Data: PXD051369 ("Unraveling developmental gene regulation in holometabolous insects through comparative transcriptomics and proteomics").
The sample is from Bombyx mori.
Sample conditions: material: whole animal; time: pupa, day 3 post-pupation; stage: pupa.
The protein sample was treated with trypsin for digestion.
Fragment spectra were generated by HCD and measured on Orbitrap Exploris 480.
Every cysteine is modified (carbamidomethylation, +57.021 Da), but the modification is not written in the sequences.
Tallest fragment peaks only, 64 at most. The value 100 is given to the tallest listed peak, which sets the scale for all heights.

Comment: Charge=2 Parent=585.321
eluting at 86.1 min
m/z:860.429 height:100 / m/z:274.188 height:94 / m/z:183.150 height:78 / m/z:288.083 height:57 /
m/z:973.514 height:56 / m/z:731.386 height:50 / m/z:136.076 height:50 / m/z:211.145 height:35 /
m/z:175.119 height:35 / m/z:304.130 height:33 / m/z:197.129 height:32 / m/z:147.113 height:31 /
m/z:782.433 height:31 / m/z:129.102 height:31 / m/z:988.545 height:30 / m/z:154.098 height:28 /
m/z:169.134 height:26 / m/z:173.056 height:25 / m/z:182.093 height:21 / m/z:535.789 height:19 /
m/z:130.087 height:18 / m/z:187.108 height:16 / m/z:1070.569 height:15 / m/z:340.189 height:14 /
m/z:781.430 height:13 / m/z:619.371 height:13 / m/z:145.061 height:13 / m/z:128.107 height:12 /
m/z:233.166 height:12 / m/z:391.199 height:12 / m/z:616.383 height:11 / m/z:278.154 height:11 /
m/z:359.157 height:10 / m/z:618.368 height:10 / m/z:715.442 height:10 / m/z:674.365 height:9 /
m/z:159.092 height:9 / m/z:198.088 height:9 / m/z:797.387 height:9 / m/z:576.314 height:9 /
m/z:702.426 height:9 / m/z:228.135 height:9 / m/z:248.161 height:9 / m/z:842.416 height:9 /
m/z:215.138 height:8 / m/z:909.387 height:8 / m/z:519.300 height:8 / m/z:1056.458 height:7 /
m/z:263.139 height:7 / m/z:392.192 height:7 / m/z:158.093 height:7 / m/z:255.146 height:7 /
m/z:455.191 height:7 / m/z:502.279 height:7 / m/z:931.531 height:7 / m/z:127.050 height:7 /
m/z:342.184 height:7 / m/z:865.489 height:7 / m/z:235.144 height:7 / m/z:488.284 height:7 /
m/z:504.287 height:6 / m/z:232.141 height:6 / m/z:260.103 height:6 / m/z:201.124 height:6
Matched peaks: 860.429 y7; 274.188 y2; 973.514 y8; 731.386 y6; 175.119 y1; 197.129 b2; 169.134 a2; 535.789 y9^2+; 1070.569 y9; 340.189 int PIE; 781.430 b7; 674.365 y5; 159.092 immonium W; 576.314 precursor-H2O^2+; 842.416 y7-H2O; 158.093 y1-NH3; 488.284 y4
Suggested sequence: VPIEGWVDVR [0.99]
Modifications: none
Chemical formula: C54H84N14O15
Share of listed intensity explained: 40%
Bonds covered: 9 of 9
Observed mass: 1168.627 Da
Residues whose order the peaks leave open: none